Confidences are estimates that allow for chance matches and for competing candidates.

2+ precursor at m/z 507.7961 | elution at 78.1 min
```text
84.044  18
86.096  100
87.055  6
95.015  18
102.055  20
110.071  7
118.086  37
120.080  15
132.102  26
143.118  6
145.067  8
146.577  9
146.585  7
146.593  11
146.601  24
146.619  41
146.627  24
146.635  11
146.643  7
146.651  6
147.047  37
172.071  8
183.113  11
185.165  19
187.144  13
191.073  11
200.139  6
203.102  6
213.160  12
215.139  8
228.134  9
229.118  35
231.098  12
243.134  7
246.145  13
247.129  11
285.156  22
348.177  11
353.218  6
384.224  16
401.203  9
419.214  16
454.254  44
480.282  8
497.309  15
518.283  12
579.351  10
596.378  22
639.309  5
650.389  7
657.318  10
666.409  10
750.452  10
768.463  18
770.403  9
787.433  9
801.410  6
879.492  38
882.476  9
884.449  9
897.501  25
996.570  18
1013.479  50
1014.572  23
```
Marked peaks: 118.09 -> y1 +V, 247.13 -> y2 +E, 348.18 -> y3 +T, 419.21 -> y4 +A, 518.28 -> y5 +V, 213.16 -> b2 +VL, 384.22 -> b4 +NG, 497.31 -> b5 +L, 596.38 -> b6 +V, 768.46 -> b8 +AT, 897.50 -> b9 +E, 229.12 -> y2-H2O, 401.20 -> y4-H2O, 480.28 -> b5-NH3, 579.35 -> b6-NH3, 650.39 -> b7-NH3, 750.45 -> b8-H2O, 879.49 -> b9-H2O, 185.17 -> a2, 172.07 -> NG internal, 200.14 -> LN-CO internal, 203.10 -> TE-CO internal, 228.13 -> LN internal, 231.10 -> TE internal, 285.16 -> LNG internal, 84.04 -> imm(E-H2O), 86.10 -> imm(L/I), 87.06 -> imm(N), 102.06 -> imm(E)
First choice: VLNGLVATEV
Match confidence: firm
Modifications: none; Chemical formula: C45H79N11O15; Monoisotopic mass: 1013.5757 Da; Bonds covered: 7 of 9; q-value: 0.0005; Taxon: Homo sapiens; Stretches of unproven order: V1-L2, N3-G4

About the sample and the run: The sample was taken from Homo sapiens. Sample details: run type: fraction series; strain: SK-N-MC expressing HLA-A*02:01; material: cells; health: Ewing sarcoma; treatment: untreated; extract: HLA class I peptides (bb7.2 immunoprecipitation); fraction: 2. Digestion protocol: none (no protease). MS/MS acquired on Orbitrap Fusion.